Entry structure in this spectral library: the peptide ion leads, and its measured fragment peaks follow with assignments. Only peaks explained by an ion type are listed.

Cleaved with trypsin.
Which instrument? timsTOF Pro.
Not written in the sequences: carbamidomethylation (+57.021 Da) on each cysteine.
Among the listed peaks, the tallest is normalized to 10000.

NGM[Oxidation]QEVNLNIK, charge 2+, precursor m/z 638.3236
302.080 | 1293 = b_3-NH3
357.213 | 1643 = y_3-NH3
406.232 | 970 = y_7-H2O^2
552.791 | 983 = y_9^2
576.210 | 2211 = b_5
601.367 | 6879 = y_5
658.259 | 1060 = b_6-NH3
700.431 | 10000 = y_6
829.473 | 6829 = y_7
940.514 | 4564 = y_8-NH3
957.532 | 3827 = y_8
Reliability: firm, 99%